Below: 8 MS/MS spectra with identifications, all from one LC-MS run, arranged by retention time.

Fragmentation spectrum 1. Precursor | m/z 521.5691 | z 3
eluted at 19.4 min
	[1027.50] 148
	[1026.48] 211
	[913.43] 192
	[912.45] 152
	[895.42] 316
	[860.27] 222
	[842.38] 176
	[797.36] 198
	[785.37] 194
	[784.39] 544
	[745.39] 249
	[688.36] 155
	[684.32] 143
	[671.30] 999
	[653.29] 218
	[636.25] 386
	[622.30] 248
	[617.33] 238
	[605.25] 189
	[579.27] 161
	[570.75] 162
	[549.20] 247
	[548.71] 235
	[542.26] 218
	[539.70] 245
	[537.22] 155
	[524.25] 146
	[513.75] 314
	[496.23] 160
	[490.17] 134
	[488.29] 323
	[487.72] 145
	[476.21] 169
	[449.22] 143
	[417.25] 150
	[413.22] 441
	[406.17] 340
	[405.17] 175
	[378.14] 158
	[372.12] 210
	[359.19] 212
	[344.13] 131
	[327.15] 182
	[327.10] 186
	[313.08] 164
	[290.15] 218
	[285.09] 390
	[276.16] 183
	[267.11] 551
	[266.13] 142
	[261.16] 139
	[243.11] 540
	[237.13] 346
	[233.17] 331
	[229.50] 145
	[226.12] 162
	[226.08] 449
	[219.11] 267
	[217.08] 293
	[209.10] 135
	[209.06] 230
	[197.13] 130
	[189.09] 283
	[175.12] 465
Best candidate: NQYMNQIEEHEK
Confidence: very strong, 99%
Other possibilities: n/a
Mass error: +1.5 ppm | Bonds covered: 9 of 11
Assigned peaks: {"276.16": "y(2)", "413.22": "y(3)", "542.26": "y(4)", "671.30": "y(5)", "784.39": "y(6)", "912.45": "y(7)", "1026.48": "y(8)", "513.75": "y(8) 2+", "579.27": "y(9) 2+", "243.11": "b(2)", "406.17": "b(3)", "537.22": "b(4)", "524.25": "y(4)-H2O", "653.29": "y(5)-H2O", "327.15": "y(5)-H2O 2+", "895.42": "y(7)-NH3", "570.75": "y(9)-NH3 2+", "226.08": "b(2)-NH3"}

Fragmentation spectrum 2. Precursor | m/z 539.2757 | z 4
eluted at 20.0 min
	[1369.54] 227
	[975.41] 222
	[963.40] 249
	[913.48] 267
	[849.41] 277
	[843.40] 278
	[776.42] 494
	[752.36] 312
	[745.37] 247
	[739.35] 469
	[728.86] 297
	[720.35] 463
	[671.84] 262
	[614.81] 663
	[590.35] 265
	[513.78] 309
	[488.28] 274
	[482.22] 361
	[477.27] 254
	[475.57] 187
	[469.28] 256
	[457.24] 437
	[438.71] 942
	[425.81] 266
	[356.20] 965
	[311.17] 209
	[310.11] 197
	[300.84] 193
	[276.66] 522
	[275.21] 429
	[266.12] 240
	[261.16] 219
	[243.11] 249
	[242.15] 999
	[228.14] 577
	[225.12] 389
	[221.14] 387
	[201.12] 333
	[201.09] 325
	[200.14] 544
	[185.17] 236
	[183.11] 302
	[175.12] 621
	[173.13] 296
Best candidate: IQNITQNNSDLHADISDKK
Confidence: very strong, 99%
Other possibilities: n/a
Mass error: +1.1 ppm | Bonds covered: 12 of 18
Assigned peaks: {"275.21": "y(2)", "477.27": "y(4)", "590.35": "y(5)", "776.42": "y(7)", "913.48": "y(8)", "457.24": "y(8) 2+", "513.78": "y(9) 2+", "614.81": "y(11) 2+", "671.84": "y(12) 2+", "728.86": "y(13) 2+", "843.40": "y(15) 2+", "242.15": "b(2)", "356.20": "b(3)", "469.28": "b(4)", "720.35": "y(13)-NH3 2+", "225.12": "b(2)-NH3", "173.13": "int(IS-CO)", "183.11": "int(IS-H2O)", "200.14": "int(NI-CO)", "201.12": "int(IS)", "228.14": "int(NI)", "243.11": "int(QN)"}

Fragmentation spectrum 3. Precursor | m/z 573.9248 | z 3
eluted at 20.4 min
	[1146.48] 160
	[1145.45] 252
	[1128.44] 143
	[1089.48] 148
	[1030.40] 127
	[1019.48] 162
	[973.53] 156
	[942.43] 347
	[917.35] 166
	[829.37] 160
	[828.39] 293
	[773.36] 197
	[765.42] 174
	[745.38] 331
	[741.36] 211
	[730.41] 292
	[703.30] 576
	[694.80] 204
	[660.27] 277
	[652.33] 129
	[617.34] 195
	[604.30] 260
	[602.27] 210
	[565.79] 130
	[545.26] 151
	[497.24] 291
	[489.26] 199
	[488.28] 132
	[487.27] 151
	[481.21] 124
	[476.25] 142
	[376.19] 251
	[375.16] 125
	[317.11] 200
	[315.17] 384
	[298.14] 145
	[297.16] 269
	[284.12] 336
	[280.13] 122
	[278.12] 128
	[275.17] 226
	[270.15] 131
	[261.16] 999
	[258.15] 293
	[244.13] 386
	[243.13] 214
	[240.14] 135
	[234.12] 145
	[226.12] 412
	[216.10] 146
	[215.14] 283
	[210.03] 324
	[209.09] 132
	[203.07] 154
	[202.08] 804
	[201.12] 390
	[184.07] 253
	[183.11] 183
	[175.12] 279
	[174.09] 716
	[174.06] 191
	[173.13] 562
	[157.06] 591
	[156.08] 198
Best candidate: NSISDNFNSHDIDNK
Confidence: very strong, 99%
Other possibilities: n/a
Mass error: +1.7 ppm | Bonds covered: 11 of 14
Assigned peaks: {"261.16": "y(2)", "376.19": "y(3)", "489.26": "y(4)", "604.30": "y(5)", "741.36": "y(6)", "828.39": "y(7)", "942.43": "y(8)", "1089.48": "y(9)", "545.26": "y(9) 2+", "602.27": "y(10) 2+", "703.30": "y(12) 2+", "202.08": "b(2)", "315.17": "b(3)", "244.13": "y(2)-NH3", "694.80": "y(12)-NH3 2+", "184.07": "b(2)-H2O", "297.16": "b(3)-H2O", "298.14": "b(3)-NH3", "174.09": "a(2)", "173.13": "int(SI-CO)", "183.11": "int(SI-H2O)", "201.12": "int(SI)", "203.07": "int(SD)", "317.11": "int(SDN)", "481.21": "int(HDID)"}

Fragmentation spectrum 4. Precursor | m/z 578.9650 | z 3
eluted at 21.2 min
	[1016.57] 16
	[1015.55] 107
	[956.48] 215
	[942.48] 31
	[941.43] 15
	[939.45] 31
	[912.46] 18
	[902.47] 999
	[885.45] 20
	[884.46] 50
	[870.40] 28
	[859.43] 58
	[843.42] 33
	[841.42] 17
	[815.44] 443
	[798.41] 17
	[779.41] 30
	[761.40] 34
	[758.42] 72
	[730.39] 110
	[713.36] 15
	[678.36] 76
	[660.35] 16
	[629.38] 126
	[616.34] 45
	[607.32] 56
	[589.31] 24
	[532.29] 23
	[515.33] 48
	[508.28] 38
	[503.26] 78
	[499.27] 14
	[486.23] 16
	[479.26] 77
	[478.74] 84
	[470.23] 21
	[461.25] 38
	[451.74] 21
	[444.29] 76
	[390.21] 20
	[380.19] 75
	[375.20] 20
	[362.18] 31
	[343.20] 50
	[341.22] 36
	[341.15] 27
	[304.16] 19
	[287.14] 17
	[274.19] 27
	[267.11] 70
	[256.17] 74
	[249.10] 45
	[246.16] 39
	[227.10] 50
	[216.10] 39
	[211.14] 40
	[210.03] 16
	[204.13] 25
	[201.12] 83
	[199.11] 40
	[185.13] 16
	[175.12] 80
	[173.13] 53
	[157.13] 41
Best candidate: EHLVQATPENLQEAR
Confidence: very strong, 99%
Other possibilities: n/a
Mass error: +2.0 ppm | Bonds covered: 12 of 14
Assigned peaks: {"175.12": "y(1)", "246.16": "y(2)", "375.20": "y(3)", "503.26": "y(4)", "616.34": "y(5)", "730.39": "y(6)", "859.43": "y(7)", "956.48": "y(8)", "478.74": "y(8) 2+", "267.11": "b(2)", "380.19": "b(3)", "607.32": "b(5)", "304.16": "b(5) 2+", "678.36": "b(6)", "779.41": "b(7)", "486.23": "y(4)-NH3", "713.36": "y(6)-NH3", "841.42": "y(7)-H2O", "939.45": "y(8)-NH3", "470.23": "y(8)-NH3 2+", "249.10": "b(2)-H2O", "362.18": "b(3)-H2O", "461.25": "b(4)-H2O", "589.31": "b(5)-H2O", "660.35": "b(6)-H2O", "761.40": "b(7)-H2O", "341.15": "int(PEN)", "341.22": "int(LVQ)"}
Probable co-eluting peptide: AAISGENAGLVR (2+), giving b(3) 256.17, y(2) 274.19, b(4) 343.20, y(4) 444.29, y(5) 515.33, y(6) 629.38, y(7) 758.42, y(8) 815.44, y(9) 902.47, y(10) 1015.55

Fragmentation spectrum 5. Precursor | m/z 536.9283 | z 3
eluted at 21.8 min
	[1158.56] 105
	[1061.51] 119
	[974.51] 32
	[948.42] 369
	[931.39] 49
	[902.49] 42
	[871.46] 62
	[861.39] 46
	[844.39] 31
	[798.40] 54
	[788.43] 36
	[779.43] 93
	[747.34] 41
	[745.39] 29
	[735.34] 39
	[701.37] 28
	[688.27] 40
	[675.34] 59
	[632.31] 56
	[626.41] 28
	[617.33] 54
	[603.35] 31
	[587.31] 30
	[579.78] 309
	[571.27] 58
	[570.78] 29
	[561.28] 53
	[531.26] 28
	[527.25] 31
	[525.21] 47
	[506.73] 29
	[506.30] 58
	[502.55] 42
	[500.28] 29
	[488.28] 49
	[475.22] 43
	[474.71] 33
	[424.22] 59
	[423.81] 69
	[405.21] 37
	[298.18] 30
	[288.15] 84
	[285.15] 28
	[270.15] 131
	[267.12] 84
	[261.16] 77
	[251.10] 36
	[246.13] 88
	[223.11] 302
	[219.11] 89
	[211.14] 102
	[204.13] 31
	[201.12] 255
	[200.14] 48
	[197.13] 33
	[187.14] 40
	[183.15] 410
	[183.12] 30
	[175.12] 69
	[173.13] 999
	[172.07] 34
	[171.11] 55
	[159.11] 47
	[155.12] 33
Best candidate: SLSYPISNDAHYNK
Confidence: very strong, 99%
Other possibilities: n/a
Mass error: +3.2 ppm | Bonds covered: 11 of 13
Assigned peaks: {"261.16": "y(2)", "424.22": "y(3)", "561.28": "y(4)", "632.31": "y(5)", "747.34": "y(6)", "861.39": "y(7)", "948.42": "y(8)", "474.71": "y(8) 2+", "1061.51": "y(9)", "531.26": "y(9) 2+", "1158.56": "y(10)", "579.78": "y(10) 2+", "201.12": "b(2)", "288.15": "b(3)", "931.39": "y(8)-NH3", "570.78": "y(10)-H2O 2+", "571.27": "y(10)-NH3 2+", "183.12": "b(2)-H2O", "270.15": "b(3)-H2O", "173.13": "a(2)", "183.15": "int(PI-CO)", "211.14": "int(PI)", "223.11": "int(SY-CO)", "251.10": "int(SY)", "298.18": "int(PIS)", "527.25": "int(PISND)"}

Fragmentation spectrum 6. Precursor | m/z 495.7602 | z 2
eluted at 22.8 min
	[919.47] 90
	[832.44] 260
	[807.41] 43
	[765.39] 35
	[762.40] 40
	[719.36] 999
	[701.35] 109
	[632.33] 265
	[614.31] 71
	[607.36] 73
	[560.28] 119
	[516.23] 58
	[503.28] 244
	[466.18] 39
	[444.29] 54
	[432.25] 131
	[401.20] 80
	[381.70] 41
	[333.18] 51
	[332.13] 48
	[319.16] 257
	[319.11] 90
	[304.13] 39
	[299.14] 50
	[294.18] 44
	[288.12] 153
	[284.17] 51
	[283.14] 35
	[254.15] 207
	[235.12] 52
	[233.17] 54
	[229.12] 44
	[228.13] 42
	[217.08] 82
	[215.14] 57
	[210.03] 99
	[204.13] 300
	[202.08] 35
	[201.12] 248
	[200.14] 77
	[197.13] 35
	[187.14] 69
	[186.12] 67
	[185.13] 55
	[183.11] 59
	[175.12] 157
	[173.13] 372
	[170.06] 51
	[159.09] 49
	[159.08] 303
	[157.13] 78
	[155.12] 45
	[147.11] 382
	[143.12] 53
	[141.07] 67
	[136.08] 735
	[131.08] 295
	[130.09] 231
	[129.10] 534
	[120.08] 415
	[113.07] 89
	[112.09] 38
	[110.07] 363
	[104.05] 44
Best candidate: ASLSEALDGK
Confidence: very strong, 99%
Other possibilities: n/a
Mass error: +2.9 ppm | Bonds covered: 9 of 9
Assigned peaks: {"147.11": "y(1)", "204.13": "y(2)", "319.16": "y(3)", "432.25": "y(4)", "503.28": "y(5)", "632.33": "y(6)", "719.36": "y(7)", "832.44": "y(8)", "919.47": "y(9)", "159.08": "b(2)", "129.10": "y(1)-H2O", "130.09": "y(1)-NH3", "186.12": "y(2)-H2O", "614.31": "y(6)-H2O", "701.35": "y(7)-H2O", "141.07": "b(2)-H2O", "254.15": "b(3)-H2O", "131.08": "a(2)", "157.13": "int(AL-CO)", "173.13": "int(SL-CO)", "183.11": "int(SL-H2O)", "185.13": "int(AL)", "201.12": "int(SL)", "217.08": "int(SE)", "229.12": "int(LD)", "288.12": "int(SEA)", "401.20": "int(LSEA)"}

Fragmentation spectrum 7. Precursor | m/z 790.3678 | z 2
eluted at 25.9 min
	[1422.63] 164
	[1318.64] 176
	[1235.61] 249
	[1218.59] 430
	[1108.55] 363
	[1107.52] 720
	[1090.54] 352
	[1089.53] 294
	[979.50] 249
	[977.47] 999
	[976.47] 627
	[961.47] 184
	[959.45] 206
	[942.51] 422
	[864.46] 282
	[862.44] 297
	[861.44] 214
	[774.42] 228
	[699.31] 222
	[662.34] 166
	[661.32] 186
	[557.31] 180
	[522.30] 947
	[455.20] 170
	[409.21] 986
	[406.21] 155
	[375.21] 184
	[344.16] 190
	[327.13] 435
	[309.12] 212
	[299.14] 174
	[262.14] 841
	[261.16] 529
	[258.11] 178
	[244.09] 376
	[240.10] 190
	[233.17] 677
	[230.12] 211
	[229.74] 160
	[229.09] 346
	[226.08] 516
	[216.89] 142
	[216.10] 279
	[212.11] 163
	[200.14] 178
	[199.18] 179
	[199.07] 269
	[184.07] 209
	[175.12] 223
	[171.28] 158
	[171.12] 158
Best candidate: ENTQENDNILFDK
Confidence: very strong, 99%
Other possibilities: n/a
Mass error: +3.1 ppm | Bonds covered: 8 of 12
Assigned peaks: {"262.14": "y(2)", "409.21": "y(3)", "522.30": "y(4)", "375.21": "y(6) 2+", "864.46": "y(7)", "1107.52": "y(9)", "1235.61": "y(10)", "244.09": "b(2)", "961.47": "y(8)-NH3", "1089.53": "y(9)-H2O", "1318.64": "y(11)-H2O", "226.08": "b(2)-H2O", "327.13": "b(3)-H2O", "455.20": "b(4)-H2O", "216.10": "a(2)", "344.16": "int(NTQ)", "1090.54": "y(9)-H2O 13C"}

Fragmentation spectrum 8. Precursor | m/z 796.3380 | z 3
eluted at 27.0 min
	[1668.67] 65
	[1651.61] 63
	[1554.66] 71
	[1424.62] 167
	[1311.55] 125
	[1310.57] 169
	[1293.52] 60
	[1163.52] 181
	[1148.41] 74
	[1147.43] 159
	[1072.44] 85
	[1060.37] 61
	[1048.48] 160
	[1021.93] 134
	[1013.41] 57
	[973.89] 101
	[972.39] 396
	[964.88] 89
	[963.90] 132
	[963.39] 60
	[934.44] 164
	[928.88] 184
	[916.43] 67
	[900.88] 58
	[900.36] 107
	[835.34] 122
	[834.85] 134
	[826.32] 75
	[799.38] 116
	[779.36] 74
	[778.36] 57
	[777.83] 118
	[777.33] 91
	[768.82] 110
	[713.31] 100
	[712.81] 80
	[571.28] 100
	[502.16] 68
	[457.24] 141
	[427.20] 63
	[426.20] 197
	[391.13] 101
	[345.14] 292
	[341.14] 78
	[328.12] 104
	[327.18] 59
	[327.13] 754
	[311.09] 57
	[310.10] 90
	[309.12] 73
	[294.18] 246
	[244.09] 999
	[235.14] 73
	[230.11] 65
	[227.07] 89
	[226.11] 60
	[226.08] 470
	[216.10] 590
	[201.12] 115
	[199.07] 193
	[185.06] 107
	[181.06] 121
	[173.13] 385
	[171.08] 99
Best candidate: NETVSGMDENFDNHPENYFK
Confidence: very strong, 99%
Other possibilities: n/a
Mass error: +4.8 ppm | Bonds covered: 15 of 19
Assigned peaks: {"294.18": "y(2)", "457.24": "y(3)", "571.28": "y(4)", "934.44": "y(7)", "1048.48": "y(8)", "1163.52": "y(9)", "1310.57": "y(10)", "1424.62": "y(11)", "712.81": "y(11) 2+", "777.33": "y(12) 2+", "1668.67": "y(13)", "834.85": "y(13) 2+", "900.36": "y(14) 2+", "928.88": "y(15) 2+", "972.39": "y(16) 2+", "1021.93": "y(17) 2+", "1072.44": "y(18) 2+", "244.09": "b(2)", "345.14": "b(3)", "963.39": "b(9)", "779.36": "y(6)-H2O", "916.43": "y(7)-H2O", "768.82": "y(12)-NH3 2+", "826.32": "y(13)-NH3 2+", "963.90": "y(16)-NH3 2+", "1013.41": "y(17)-NH3 2+", "226.08": "b(2)-H2O", "227.07": "b(2)-NH3", "327.13": "b(3)-H2O", "328.12": "b(3)-NH3", "426.20": "b(4)-H2O", "835.34": "b(15)-H2O 2+", "216.10": "a(2)", "173.13": "int(TV-CO)", "201.12": "int(TV)", "341.14": "int(PEN)", "391.13": "int(SGMD)", "713.31": "y(11) 2+ 13C", "777.83": "y(12) 2+ 13C"}

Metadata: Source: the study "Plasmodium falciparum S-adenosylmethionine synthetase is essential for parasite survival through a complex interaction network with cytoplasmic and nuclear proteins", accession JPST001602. The study characterises S-adenosylmethionine synthetase (PfSAMS) of Plasmodium falciparum with a conditional knockdown and proximity-dependent biotin identification (BioID). Parasite lines expressing PfSAMS fused to GFP-BirA were biotin-labelled, and biotinylated proteins from schizonts or gametocytes were enriched on streptavidin and compared with controls to define the PfSAMS interaction network. Biotin labelling (50 µM); streptavidin bead enrichment; SP3 tryptic digestion; nanoLC on HSS-T3 C18 with a 40-min gradient; Orbitrap Exploris 480 positive-mode DDA Top10; label-free quantification in MaxQuant; three technical replicates. Sample details: organism: Plasmodium falciparum; strain: NF54; extract: streptavidin pull-down of biotinylated proteins; method: nanoLC-MS/MS Orbitrap Exploris 480 DDA positive mode. Proteins were cut into peptides with trypsin. The fragmentation method was HCD.